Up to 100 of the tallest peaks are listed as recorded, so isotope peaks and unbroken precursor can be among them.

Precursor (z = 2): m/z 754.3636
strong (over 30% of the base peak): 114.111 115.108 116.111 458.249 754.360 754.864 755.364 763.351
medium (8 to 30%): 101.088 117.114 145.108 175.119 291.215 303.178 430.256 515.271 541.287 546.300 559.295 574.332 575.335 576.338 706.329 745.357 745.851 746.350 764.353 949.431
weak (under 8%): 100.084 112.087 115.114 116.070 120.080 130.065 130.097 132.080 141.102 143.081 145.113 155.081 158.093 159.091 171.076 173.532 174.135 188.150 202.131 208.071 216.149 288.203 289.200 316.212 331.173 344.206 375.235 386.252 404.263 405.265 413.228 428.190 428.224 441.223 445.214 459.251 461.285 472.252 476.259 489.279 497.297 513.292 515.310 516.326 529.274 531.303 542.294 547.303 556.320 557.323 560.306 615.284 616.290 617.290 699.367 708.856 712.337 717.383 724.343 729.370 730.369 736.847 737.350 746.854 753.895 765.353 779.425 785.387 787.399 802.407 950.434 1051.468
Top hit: [+144.1021]-AQNTWGC[+57.0215]GNSLR (confidence 99%)
Modified residues: an iTRAQ 4-plex tag on the N-terminus and carbamidomethylation on C7 | Chemical formula: C59[13C]3H98N21[15N]O20S | Calculated monoisotopic mass: 1506.7119 Da | Error: +0.5 ppm | Backbone bonds with an ion: 11 of 11 | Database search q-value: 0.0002 | Protein: Prelamin-A/C (LMNA, P02545) | Protein positions: 516-527 | Precursor neutral mass: 1506.713 Da | Residues whose order the peaks leave open: none
Annotation: 175.119 [y1], 288.203 [y2], 375.235 [y3], 489.279 [y4], 546.300 [y5], 706.329 [y6], 763.351 [y7], 949.431 [y8], 216.149 [b1], 344.206 [b2], 458.249 [b3], 559.295 [b4], 158.093 [y1-17], 472.252 [y4-17], 529.274 [y5-17], 441.223 [b3-17], 541.287 [b4-18], 188.150 [a1], 316.212 [a2], 430.256 [a3], 531.303 [a4], 745.357 [precursor-18(2+)], 745.851 [precursor-17(2+)], 754.360 [precursor(2+)], 112.087 [R-17 immonium], 159.091 [W immonium], 145.108 [intact tag], 114.111 [reporter], 115.108 [reporter], 115.114 [reporter], 116.111 [reporter], 117.114 [reporter], 459.251 [b3 isotope], 542.294 [b4-18 isotope], 547.303 [y5 isotope], 746.350 [precursor-17(2+) isotope], 746.854 [precursor-17(2+) 2nd isotope], 754.864 [precursor(2+) isotope], 755.364 [precursor(2+) 2nd isotope], 764.353 [y7 isotope], 765.353 [y7 2nd isotope], 950.434 [y8 isotope]

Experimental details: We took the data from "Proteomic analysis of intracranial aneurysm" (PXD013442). Biological source: Homo sapiens. The sample: material: brain vessel tissue; groups in itraq mix: control and three intracranial aneurysm subgroups (pooled). Proteolysis was carried out with trypsin. Fragmentation by HCD; spectra measured on LTQ Orbitrap.